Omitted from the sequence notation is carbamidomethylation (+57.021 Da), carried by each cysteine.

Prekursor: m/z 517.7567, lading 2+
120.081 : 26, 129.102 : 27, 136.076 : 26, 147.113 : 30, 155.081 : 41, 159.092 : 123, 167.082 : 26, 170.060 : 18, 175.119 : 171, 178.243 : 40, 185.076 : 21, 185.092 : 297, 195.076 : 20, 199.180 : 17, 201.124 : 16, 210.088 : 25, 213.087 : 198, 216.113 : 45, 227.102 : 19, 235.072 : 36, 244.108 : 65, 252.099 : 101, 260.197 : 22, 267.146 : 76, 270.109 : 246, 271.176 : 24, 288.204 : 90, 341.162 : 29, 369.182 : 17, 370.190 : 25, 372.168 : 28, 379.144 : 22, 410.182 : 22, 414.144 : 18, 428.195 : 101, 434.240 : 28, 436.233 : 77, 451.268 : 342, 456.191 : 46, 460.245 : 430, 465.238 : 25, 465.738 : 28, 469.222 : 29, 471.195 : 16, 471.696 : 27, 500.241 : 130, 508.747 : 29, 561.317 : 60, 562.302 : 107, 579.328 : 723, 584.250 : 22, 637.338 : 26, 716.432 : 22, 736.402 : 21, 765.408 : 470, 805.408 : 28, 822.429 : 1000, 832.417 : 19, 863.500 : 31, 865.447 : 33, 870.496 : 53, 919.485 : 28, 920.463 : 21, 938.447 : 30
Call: DPGWQYLR
Certainty: very strong, 99%
Competing matches: none in contention
Mods: none; Molecular formula: C48H67N13O13; Mass error: +0.7 ppm; Share of listed intensity explained: 82%; Cleavages seen: 7 of 7; Neutral mass: 1033.499 Da; Order not fixed by the main ion series: none
Peak identities: y1 (175.119) | y2 (288.204) | y3 (451.268) | y4 (579.328) | y5 (765.408) | y6 (822.429) | y7 (919.485) | y7++ (460.245) | b2 (213.087) | b3 (270.109) | b4 (456.191) | b5 (584.250) | y2-NH3 (271.176) | y3-NH3 (434.240) | y4-H2O (561.317) | y4-NH3 (562.302) | y6-NH3 (805.408) | b2-H2O (195.076) | b3-H2O (252.099) | a2 (185.092) | a4 (428.195) | int. PG (155.081) | int. GW-CO (216.113) | int. GW (244.108) | int. PGW (341.162) | int. GWQ (372.168) | int. PGWQ (469.222) | Y immonium (136.076) | W immonium (159.092)

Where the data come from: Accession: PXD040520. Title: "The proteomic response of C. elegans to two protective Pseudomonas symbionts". Derived from Caenorhabditis elegans. Sample conditions: material: whole body; genotype: wild type; treatment: Pseudomonas lurida MYb11; time: 12 h post L4 (young adult); medium: peptone-free medium plates. Enzymatic digestion was performed using trypsin. Measured on Orbitrap Fusion Lumos (HCD).